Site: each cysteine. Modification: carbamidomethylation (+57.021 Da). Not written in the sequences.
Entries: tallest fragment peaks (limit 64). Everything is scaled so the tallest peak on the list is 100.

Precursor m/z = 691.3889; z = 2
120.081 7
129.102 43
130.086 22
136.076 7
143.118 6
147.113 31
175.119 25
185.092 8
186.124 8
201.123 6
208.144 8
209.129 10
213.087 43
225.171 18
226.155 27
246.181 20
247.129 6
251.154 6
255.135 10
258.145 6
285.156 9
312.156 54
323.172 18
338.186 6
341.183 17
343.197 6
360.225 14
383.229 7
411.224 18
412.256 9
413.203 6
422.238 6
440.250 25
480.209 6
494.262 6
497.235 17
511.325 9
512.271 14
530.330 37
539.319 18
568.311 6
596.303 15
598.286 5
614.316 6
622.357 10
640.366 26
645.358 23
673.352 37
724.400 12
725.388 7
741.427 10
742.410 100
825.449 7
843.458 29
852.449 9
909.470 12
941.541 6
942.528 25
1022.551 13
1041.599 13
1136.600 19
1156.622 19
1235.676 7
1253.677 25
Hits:
* KPDVVTPN[Deamidated]GLNVK, probability 99%
Mods: deamidation on N8
Monoisotopic mass: 1380.7613 Da
Explained intensity: 80%
Cleavages seen: 12 of 12
Taxon: Homo sapiens
Observed mass: 1380.763 Da
Residues the ladder does not order: none
Peak identities: {"y1-H2O": 129.102, "y1-NH3": 130.086, "y1": 147.113, "internal PD-CO": 185.092, "internal VT": 201.123, "b2-H2O": 208.144, "b2-NH3": 209.129, "internal PD": 213.087, "b2": 226.155, "y2": 246.181, "internal GLN": 285.156, "internal PDV": 312.156, "b3-H2O": 323.172, "b3": 341.183, "y3-NH3": 343.197, "y3": 360.225, "internal PDVV": 411.224, "a4": 412.256, "internal VTPN[Deamidated]": 413.203, "b4": 440.250, "internal PN[Deamidated]GLN": 497.235, "a5": 511.325, "internal PDVVT": 512.271, "y5": 530.330, "b5": 539.319, "internal PN[Deamidated]GLNV": 596.303, "b6-H2O": 622.357, "b6": 640.366, "y6": 645.358, "y7-NH3": 725.388, "y7": 742.410, "y8-H2O": 825.449, "y8": 843.458, "b8": 852.449, "b9": 909.470, "y9": 942.528, "b10": 1022.551, "y10": 1041.599, "b11": 1136.600, "y11": 1156.622, "b12": 1235.676, "y12": 1253.677}

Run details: The sample was sourced from Homo sapiens. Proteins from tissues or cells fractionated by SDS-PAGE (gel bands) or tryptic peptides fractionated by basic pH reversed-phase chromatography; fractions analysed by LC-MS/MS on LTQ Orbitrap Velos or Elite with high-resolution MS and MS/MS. The sample: clinical group: histologically normal; time: adult; material: liver; extract: SDS-PAGE gel protein fractionation; method: gel fractionation, LTQ Orbitrap Elite; fraction: 07. Digestion of the proteins employed trypsin. Fragmentation was done with HCD.